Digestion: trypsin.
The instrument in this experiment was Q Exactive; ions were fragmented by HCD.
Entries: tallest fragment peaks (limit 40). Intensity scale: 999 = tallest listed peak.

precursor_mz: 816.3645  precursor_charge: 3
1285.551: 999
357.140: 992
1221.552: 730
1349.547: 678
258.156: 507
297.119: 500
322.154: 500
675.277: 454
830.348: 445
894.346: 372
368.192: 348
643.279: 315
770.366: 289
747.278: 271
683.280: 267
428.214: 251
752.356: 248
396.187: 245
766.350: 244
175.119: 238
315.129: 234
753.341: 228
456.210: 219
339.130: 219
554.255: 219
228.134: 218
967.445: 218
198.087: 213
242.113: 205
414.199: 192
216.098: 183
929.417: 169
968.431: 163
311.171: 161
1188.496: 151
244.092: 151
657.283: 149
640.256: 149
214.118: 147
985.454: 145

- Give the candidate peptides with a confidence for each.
  EANVENINTIPGSDVFYM(ox)DM(ox)R
Confidence: confident, 99%

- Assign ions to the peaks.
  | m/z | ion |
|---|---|
| 1285.551 | y11-CH4SO |
| 357.140 | PGSD internal |
| 1349.547 | y11 |
| 258.156 | y2-CH4SO |
| 297.119 | b3-H2O |
| 322.154 | y2 |
| 675.277 | y11(2+) |
| 830.348 | y6-CH4SO |
| 894.346 | y6 |
| 643.279 | y11-CH4SO(2+) |
| 770.366 | b7 |
| 747.278 | y5 |
| 683.280 | y5-CH4SO |
| 752.356 | b7-H2O |
| 396.187 | b4-H2O |
| 175.119 | y1 |
| 315.129 | b3 |
| 753.341 | b7-NH3 |
| 456.210 | PGSDV internal |
| 228.134 | NI internal |
| 967.445 | b9-H2O |
| 198.087 | NT-H2O internal |
| 242.113 | PGS internal |
| 414.199 | b4 |
| 216.098 | NT internal |
| 929.417 | y7-CH4SO |
| 968.431 | b9-NH3 |
| 1188.496 | y10-CH4SO |
| 244.092 | EN internal |
| 657.283 | b6 |
| 640.256 | b6-NH3 |
| 214.118 | NV internal |
| 985.454 | b9 |

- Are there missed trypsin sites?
  None.